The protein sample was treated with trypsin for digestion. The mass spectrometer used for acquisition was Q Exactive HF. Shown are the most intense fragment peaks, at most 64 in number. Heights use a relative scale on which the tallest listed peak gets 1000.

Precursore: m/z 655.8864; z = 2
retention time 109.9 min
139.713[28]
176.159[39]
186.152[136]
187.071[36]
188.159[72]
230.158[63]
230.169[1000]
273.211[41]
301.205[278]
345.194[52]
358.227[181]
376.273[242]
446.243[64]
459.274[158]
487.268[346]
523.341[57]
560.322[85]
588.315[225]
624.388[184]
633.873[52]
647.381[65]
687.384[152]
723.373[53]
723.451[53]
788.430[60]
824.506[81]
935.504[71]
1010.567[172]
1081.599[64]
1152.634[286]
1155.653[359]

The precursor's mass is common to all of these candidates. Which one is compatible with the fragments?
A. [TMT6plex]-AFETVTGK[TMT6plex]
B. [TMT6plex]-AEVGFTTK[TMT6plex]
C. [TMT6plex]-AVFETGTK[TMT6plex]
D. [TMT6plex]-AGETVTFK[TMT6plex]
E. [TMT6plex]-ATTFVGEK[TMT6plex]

D

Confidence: 0.99
Labelled peaks:
- 187.07: int. GE
- 230.17: cleaved tag
- 273.21: a1
- 301.21: b1
- 358.23: b2
- 376.27: y1
- 459.27: a3
- 487.27: b3
- 523.34: y2
- 560.32: a4
- 588.32: b4
- 624.39: y3
- 687.38: b5
- 723.45: y4
- 788.43: b6
- 824.51: y5
- 935.50: b7
- 1010.57: y7